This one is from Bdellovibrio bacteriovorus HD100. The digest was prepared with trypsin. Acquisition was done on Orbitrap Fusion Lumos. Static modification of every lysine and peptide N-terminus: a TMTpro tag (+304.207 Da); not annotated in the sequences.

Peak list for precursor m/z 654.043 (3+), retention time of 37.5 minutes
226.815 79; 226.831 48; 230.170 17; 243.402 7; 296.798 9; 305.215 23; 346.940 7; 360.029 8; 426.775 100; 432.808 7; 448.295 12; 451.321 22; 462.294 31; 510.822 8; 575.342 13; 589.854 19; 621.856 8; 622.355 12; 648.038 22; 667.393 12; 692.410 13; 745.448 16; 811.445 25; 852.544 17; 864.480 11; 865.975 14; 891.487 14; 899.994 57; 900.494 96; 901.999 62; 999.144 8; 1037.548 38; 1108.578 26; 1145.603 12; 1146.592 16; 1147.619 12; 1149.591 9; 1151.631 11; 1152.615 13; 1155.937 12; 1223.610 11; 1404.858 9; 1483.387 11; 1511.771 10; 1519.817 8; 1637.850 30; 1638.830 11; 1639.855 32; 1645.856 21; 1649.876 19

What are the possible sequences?
KDAPEGSSEK (confidence 0.99)

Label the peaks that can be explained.
451.321  y1
667.393  y3
811.445  y5
1037.548  y7
1108.578  y8
1223.610  y9
852.544  b2
426.775  b2++
462.294  b3++
510.822  b4++
575.342  b5++
648.038  precursor-H2O+++
305.215  intact tag

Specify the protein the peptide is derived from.
Ribonuclease R (vacB, Q6MQN7), residues 734 to 743.

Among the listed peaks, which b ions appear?
b2, b3, b4 and b5.

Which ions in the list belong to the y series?
y1, y3, y5, y7, y8 and y9.

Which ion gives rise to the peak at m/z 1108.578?
m/z 1108.578: y8, the last 8 residues (APEGSSEK), charge 1+.